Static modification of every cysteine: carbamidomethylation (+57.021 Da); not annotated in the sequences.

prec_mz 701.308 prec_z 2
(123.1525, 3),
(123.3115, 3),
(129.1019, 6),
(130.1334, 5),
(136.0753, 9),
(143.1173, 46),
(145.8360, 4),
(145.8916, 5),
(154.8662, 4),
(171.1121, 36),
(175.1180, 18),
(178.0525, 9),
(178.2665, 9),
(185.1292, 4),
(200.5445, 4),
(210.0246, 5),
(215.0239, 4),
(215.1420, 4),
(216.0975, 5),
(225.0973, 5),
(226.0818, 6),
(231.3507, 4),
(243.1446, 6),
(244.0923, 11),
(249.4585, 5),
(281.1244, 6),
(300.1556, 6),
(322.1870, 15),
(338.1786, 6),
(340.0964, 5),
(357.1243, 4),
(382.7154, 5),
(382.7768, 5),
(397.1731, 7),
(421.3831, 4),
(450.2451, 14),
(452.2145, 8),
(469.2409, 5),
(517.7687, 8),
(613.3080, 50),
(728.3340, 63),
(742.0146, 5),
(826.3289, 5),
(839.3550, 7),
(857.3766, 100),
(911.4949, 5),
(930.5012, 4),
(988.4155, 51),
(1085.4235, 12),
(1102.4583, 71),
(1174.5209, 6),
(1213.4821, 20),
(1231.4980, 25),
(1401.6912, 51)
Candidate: GLENMEDYQFR, probability 99%
Intensity explained: 71% | Cleavages seen: 9 of 10 | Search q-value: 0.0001
Assignments: 136.0753 imm. Y; 143.1173 a2; 171.1121 b2; 175.1180 y1; 216.0975 internal EN-CO; 226.0818 internal EN-H2O; 244.0923 internal EN; 300.1556 b3; 322.1870 y2; 397.1731 b4-NH3; 450.2451 y3; 613.3080 y4; 728.3340 y5; 857.3766 y6; 988.4155 y7; 1085.4235 y8-NH3; 1102.4583 y8; 1213.4821 y9-H2O; 1231.4980 y9

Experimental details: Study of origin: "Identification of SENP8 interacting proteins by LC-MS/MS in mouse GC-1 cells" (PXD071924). The material is from Mus musculus. Sample conditions: strain: GC-1 spermatogonial cell line; material: cell lysate; genotype: Flag-SENP8 overexpression; extract: anti-Flag immunoprecipitation, in-gel digest. Cleavage enzyme: trypsin. Instrument | Orbitrap Fusion Lumos. Multiply charged fragments may be listed at their singly charged m/z, since the data were charge-deconvoluted.